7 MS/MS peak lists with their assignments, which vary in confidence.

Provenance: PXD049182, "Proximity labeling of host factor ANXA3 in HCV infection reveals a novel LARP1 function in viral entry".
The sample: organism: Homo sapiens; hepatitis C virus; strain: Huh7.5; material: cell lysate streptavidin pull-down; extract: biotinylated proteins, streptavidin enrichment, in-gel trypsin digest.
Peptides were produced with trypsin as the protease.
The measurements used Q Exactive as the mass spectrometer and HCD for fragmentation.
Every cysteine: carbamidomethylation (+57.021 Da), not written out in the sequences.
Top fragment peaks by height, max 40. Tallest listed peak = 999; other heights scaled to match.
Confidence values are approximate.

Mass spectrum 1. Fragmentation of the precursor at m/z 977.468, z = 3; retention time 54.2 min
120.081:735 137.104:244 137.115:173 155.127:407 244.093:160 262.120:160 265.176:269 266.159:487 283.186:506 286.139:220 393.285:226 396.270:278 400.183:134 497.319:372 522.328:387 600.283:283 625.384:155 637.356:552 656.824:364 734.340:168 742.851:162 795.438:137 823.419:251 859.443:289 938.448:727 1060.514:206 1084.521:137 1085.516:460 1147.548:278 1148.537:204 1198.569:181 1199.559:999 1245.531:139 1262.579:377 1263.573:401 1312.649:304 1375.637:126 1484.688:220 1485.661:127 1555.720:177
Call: R[Label:13C(6)15N(4)]LLEDGEDFNLGDALDSSNSM[Oxidation]QTIQK[Label:13C(6)15N(2)]
Est. probability: 99%
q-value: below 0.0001
Peak assignments: imm F (120.081), y1-H2O (137.115), y1 (155.127), int(GDA) (244.093), int(FN) (262.120), y2-H2O (265.176), y2-NH3 (266.159), y2 (283.186), int(LGD) (286.139), b3 (393.285), y3 (396.270), int(NLGD) (400.183), y4 (497.319), b4 (522.328), b10++ (600.283), b5 (637.356), b11++ (656.824), b13-NH3++ (734.340), b13++ (742.851), b7 (823.419), y7 (859.443), b8 (938.448), y9 (1060.514), b9 (1085.516), y10 (1147.548), b10 (1199.559), y11 (1262.579), y11 iso1 (1263.573), b11 (1312.649), b13 (1484.688), b14 (1555.720)

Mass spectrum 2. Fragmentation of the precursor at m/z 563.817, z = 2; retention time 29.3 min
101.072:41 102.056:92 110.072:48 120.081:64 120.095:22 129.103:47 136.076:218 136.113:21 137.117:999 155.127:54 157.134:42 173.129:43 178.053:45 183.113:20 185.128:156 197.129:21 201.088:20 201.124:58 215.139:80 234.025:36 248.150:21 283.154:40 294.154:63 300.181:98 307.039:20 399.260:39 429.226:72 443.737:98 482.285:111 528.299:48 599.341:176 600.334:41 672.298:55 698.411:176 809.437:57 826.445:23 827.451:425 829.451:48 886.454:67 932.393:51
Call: YK[Label:13C(6)15N(2)]EVAELTR[Label:13C(6)15N(4)]
Est. probability: 99%
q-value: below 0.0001
Peak assignments: imm E (102.056), imm Y (136.076), y1 (185.128), int(LT-H2O) (197.129), int(AE) (201.088), int(LT) (215.139), b2-NH3 (283.154), b2 (300.181), y3 (399.260), b3 (429.226), y8++ (482.285), b4 (528.299), y5 (599.341), y6 (698.411), y7-H2O (809.437), y7 (827.451)

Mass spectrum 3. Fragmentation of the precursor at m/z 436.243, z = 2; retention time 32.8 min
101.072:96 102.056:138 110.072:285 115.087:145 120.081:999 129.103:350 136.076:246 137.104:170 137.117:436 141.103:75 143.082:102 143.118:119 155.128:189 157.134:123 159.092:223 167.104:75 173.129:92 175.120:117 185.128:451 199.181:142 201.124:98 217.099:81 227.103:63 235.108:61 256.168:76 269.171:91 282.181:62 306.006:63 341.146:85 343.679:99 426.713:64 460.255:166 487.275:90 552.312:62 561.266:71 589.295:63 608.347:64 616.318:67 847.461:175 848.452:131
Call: AAIEAFNK[Label:13C(6)15N(2)]
Est. probability: 75%
Alternatives: anything else, probability 25%
Peak assignments: imm E (102.056), a2 (115.087), imm F (120.081), y1-H2O (137.117), b2 (143.082), y1 (155.128), b3 (256.168), y2 (269.171), y4 (487.275), y5 (616.318)

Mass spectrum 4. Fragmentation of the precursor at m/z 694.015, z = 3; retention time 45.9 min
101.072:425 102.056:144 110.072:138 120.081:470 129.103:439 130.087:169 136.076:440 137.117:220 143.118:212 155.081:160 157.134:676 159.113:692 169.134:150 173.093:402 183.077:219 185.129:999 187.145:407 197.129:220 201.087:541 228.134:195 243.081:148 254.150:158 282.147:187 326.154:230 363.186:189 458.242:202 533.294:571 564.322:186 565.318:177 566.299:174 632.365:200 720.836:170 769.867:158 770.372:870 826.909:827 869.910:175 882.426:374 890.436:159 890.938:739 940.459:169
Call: EAVQLVNTR[Label:13C(6)15N(4)]EEVEDLCR[Label:13C(6)15N(4)]
Est. probability: 90%
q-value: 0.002
Peak assignments: imm Q (101.072), a1 (102.056), a2 (173.093), b2-H2O (183.077), y1 (185.129), b2 (201.087), int(VQ) (228.134), b3-H2O (282.147), y3 (458.242), y11++ (720.836), y12++ (770.372), y13++ (826.909), y14-NH3++ (882.426), y14++ (890.938), y15++ (940.459)

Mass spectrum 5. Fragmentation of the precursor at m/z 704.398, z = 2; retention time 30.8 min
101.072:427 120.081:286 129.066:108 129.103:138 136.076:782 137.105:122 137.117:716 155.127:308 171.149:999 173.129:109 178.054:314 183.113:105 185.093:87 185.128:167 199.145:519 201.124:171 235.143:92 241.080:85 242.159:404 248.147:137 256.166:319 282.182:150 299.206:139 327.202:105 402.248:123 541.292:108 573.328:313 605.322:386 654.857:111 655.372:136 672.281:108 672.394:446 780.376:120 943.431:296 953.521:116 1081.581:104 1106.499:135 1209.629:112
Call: VVGAQSLK[Label:13C(6)15N(2)]EM[Oxidation]VSK[Label:13C(6)15N(2)]
Est. probability: 99%
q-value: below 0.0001
Peak assignments: y1-H2O (137.117), y1 (155.127), a2 (171.149), b2 (199.145), y2 (242.159), b3 (256.166), a4 (299.206), b4 (327.202), y9++ (541.292), y11-CH4SO++ (573.328), y11++ (605.322), y12++ (654.857), b7 (655.372), precursor-CH4SO++ (672.394), y8 (953.521), y9 (1081.581), y11 (1209.629)

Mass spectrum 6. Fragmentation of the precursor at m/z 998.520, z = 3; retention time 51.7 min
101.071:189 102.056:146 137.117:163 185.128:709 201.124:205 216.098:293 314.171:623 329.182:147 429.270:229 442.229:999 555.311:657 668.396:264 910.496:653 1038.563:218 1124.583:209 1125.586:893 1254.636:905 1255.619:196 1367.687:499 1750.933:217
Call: LASSEGFQK[Label:13C(6)15N(2)]PSASLSQLESQNQLLQER[Label:13C(6)15N(4)]
Est. probability: 90%
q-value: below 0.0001
Peak assignments: imm Q (101.071), imm E (102.056), b2 (185.128), int(SL) (201.124), int(SQ) (216.098), y2 (314.171), int(LSQ) (329.182), y3 (442.229), y4 (555.311), y5 (668.396), y7 (910.496), y8 (1038.563), y9 (1125.586), y10 (1254.636)

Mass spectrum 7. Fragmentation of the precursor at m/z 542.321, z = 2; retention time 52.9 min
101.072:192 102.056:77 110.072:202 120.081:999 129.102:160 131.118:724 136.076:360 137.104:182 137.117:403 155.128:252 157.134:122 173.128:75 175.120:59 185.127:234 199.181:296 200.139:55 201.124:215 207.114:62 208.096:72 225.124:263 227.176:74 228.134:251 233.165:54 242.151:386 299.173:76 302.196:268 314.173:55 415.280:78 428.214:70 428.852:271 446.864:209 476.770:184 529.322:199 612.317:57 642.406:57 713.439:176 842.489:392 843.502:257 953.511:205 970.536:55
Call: LQEALNLFK[Label:13C(6)15N(2)]
Est. probability: 99%
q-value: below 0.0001
Peak assignments: imm Q (101.072), imm E (102.056), imm F (120.081), y1-H2O (137.117), y1 (155.128), int(AL-CO) (157.134), int(AL) (185.127), int(LN-CO) (200.139), b2-NH3 (225.124), int(LN) (228.134), b2 (242.151), int(ALN) (299.173), y2 (302.196), int(EAL) (314.173), y3 (415.280), int(EALN) (428.214), y8-H2O++ (476.770), y4 (529.322), y5 (642.406), y6 (713.439), y7 (842.489), y8-NH3 (953.511), y8 (970.536)